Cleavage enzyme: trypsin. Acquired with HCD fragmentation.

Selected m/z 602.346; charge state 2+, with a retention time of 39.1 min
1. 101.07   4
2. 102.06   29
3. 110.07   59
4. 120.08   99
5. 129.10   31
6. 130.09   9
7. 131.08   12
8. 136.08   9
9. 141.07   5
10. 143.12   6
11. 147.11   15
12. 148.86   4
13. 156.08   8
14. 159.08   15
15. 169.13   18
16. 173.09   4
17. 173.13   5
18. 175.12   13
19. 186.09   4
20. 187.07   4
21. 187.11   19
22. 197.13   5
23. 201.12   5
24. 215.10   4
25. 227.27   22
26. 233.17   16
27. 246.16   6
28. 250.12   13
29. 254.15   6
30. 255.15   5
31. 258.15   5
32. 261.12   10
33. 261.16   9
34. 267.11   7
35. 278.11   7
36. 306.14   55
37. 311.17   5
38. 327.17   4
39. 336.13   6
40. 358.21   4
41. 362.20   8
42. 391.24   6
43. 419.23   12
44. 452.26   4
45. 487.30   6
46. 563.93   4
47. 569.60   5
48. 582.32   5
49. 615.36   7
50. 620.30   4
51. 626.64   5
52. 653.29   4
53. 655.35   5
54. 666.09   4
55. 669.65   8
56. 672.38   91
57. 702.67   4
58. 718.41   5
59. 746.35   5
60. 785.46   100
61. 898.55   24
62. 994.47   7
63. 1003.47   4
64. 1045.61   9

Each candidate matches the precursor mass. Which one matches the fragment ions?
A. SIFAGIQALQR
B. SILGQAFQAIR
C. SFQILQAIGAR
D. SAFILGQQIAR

D, which is SAFILGQQIAR. Matched b and y ion counts: 6 for A, 3 for B, 4 for C and 11 for D.

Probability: 0.99
Explained peaks:
  175.12 y(1)
  246.16 y(2)
  487.30 y(4)
  615.36 y(5)
  672.38 y(6)
  785.46 y(7)
  898.55 y(8)
  1045.61 y(9)
  159.08 b(2)
  306.14 b(3)
  419.23 b(4)
  655.35 y(6)-17
  141.07 b(2)-18
  131.08 a(2)
  391.24 a(4)
  186.09 internal-GQ
  233.17 internal-FI-28
  261.16 internal-FI
  101.07 Imm-Q
  120.08 Imm-F